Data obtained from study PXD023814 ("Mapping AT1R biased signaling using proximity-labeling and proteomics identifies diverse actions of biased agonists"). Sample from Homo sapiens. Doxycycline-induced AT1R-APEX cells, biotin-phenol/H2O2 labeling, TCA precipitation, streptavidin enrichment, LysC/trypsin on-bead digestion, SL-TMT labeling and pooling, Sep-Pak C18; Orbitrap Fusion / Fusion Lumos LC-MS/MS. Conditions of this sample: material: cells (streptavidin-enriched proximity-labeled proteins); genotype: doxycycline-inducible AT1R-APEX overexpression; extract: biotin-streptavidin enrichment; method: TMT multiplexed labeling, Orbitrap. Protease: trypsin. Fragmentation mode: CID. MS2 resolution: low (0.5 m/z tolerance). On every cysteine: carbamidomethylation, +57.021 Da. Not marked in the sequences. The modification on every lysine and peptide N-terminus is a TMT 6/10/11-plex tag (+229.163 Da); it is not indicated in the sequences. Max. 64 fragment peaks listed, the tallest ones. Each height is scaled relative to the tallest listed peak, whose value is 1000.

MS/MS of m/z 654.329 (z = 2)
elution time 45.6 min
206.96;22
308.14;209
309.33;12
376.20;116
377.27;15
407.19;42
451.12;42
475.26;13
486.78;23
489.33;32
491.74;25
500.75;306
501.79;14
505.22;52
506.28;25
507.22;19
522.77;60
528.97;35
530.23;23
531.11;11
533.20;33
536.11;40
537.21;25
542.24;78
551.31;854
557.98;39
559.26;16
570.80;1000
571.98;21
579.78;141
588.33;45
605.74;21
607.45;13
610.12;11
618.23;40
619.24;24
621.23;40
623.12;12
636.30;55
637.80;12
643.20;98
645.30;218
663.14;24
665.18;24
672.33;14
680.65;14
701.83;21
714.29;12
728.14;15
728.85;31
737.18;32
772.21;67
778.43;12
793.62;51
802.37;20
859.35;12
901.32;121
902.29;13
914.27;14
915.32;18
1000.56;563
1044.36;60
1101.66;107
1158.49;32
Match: NWIEEVTGM (0.99)
Modified residues: only the fixed ones
Theoretical neutral mass: 1306.6430 Da
Share of listed intensity explained: 31%
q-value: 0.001
Stretches of unproven order: N1-W2
Peak identities: 206.96 y2 +GM, 308.14 y3 +T, 407.19 y4 +V, 536.11 y5 +E, 665.18 y6 +E, 530.23 b2 +NW, 643.20 b3 +I, 772.21 b4 +E, 901.32 b5 +E, 1000.56 b6 +V, 1101.66 b7 +T, 1158.49 b8 +G, 645.30 p-H2O^2+, 531.11 b2 isotope, 902.29 b5 isotope